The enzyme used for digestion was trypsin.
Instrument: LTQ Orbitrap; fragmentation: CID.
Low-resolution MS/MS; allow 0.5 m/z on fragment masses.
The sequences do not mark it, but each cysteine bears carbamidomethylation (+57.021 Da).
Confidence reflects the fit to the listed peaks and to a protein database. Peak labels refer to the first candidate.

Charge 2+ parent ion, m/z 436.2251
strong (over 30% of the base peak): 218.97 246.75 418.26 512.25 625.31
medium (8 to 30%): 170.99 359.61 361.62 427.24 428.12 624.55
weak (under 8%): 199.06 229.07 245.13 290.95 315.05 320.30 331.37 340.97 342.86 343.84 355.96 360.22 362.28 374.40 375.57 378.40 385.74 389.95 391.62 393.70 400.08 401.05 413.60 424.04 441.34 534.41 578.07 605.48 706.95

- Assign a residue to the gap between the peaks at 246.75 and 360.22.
  Difference 113.47, in line with leucine or isoleucine (L/I) (residue mass 113.08).

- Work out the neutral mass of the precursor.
  The calculation (m/z − 1.00728) × 2 returns 870.436 Da.

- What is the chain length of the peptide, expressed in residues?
  7 residues long.

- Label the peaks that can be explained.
  y3 +FFK 441.34, y4 +A 512.25, y5 +I 625.31, b2 +DM 246.75, b3 +I 360.22, b2-H2O 229.07, a2 218.97, p-H2O^2 427.24

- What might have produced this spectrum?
  1. DMIAFFK (confidence 98%)

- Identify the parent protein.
  Cd2+/Zn2+-exporting ATPase (C8U37_105125, A0A2T5IN32), residues 456 to 462.

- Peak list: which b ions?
  b2 and b3.

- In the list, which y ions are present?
  y3, y4 and y5.

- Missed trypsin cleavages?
  Missed sites: 0.